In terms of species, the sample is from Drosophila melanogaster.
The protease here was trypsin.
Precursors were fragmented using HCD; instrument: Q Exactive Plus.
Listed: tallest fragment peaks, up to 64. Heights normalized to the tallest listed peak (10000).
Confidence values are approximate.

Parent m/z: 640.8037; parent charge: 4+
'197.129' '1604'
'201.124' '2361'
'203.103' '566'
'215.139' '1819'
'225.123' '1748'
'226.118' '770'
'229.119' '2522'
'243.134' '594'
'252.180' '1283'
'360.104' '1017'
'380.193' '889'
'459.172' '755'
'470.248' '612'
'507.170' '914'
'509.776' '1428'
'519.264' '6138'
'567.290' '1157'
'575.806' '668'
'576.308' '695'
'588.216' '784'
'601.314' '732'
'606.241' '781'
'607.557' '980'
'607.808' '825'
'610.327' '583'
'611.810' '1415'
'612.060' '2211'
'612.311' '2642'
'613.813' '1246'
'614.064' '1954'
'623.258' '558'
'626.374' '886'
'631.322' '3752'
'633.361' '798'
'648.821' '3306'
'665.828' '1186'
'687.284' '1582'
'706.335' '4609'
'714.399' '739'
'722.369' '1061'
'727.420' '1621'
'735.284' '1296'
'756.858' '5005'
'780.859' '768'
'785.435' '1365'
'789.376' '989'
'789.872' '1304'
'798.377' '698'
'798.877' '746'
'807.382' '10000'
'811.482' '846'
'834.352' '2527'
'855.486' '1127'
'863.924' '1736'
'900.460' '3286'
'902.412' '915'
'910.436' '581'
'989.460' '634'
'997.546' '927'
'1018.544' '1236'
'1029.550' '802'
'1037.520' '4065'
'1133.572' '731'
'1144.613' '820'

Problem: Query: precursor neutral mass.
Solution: The m/z less the proton mass (1.00728), all multiplied by 4, is 2559.186 Da.

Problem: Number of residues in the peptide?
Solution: 21 residues in total.

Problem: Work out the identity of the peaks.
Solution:
y5 626.374
y6 727.420
y7 855.486
y8 1018.544
y8 2+ 509.776
y9 1133.572
y9 2+ 567.290
y10 2+ 648.821
y11 2+ 706.335
y12 2+ 756.858
y13 2+ 807.382
y14 2+ 863.924
b2 229.119
b6 687.284
b7 834.352
y13-H2O 2+ 798.377
a2 201.124
IT-H2O internal 197.129
TT internal 203.103
IT internal 215.139
DDE internal 360.104
Q[Deamidated]VDD internal 459.172
DDEF internal 507.170
y13-H2O 2+ iso1 798.877

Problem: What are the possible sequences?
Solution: VQ[Deamidated]VDDEFITTDYDYQTSHVKR
Match probability: 98%
Alternative assignments: none found

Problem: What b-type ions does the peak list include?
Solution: b2, b6 and b7.

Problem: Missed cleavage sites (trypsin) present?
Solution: The enzyme failed to cut after K20, giving a count of 1.

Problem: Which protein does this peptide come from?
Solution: Inositol-3-phosphate synthase (Inos, O97477), residues 16 to 36.